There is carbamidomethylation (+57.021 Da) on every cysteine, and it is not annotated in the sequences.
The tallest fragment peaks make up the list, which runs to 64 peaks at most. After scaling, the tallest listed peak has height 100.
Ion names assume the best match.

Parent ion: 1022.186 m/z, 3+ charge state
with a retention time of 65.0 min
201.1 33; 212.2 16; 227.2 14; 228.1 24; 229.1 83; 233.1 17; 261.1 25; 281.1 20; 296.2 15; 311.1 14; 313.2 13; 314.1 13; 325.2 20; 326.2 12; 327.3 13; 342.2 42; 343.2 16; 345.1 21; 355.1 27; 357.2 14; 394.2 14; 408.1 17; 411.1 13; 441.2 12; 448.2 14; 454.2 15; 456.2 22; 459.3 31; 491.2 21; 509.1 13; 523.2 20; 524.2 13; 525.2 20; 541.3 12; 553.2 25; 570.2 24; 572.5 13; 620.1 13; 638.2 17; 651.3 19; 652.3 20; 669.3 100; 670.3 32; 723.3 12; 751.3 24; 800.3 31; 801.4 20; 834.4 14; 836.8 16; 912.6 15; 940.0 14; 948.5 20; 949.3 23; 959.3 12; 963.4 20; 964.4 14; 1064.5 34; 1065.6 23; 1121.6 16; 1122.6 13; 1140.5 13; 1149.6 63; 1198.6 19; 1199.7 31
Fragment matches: 345.1 (y(2)+), 459.3 (y(3)+), 669.3 (y(5)+), 800.3 (y(6)+), 963.4 (y(7)+), 1064.5 (y(8)+), 723.3 (y(11)++), 1149.6 (y(18)++), 1199.7 (y(19)++), 229.1 (b(2)+), 342.2 (b(3)+), 456.2 (b(4)+), 570.2 (b(5)+), 1198.6 (b(20)++), 441.2 (y(3)-H2O+), 553.2 (b(5)-NH3+), 201.1 (a(2)+), 670.3 (y(5)+ M+1), 801.4 (y(6)+ M+1), 964.4 (y(7)+ M+1), 1065.6 (y(8)+ M+1)
First choice: VELNNPTPYFTELTAFYTYMPINK[Butyryl]K
Posterior probability: 70%
Alternatives: VELNNPTPYFTELTAFYTYMPINKK[Butyryl], 15%
Organism: Bacillus subtilis

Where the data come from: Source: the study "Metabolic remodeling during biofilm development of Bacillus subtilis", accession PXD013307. The sample is from Bacillus subtilis subsp. subtilis NCIB 3610 = ATCC 6051 = DSM 10. Sample details: strain: NCIB 3610; material: pellicle biofilm cells; time: 28 h. Protease for the digest: trypsin. The method of fragmentation was HCD. Fragments were measured at unit resolution, so match them within 0.5 m/z.